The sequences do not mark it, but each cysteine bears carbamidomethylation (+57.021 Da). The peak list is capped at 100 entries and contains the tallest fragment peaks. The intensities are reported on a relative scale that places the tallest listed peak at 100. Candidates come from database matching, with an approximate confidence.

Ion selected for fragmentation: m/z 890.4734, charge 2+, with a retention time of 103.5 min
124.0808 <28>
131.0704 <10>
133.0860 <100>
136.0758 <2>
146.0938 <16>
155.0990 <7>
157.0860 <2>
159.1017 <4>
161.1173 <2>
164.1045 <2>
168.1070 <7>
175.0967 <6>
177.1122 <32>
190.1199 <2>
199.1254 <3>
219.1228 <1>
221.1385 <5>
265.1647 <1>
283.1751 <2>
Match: SALLGMAMLQAILDYLG (tentative, 60%); else other (tentative, 40%)
Observed mass: 1778.932 Da
Interpreted peaks: 136.0758: immonium Y

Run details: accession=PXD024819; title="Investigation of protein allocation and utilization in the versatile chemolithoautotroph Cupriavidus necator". The sample originates from Cupriavidus necator H16. Sample conditions: strain: H16 (DSM 428); genome: GCA_000009285.2; material: whole cells; setting: chemostat steady state; medium: minimal medium, ammonium limitation (fructose carbon source); dilution rate: 0.20 per hour. Digest: trypsin. Instrument: Q Exactive HF (fragmentation by HCD).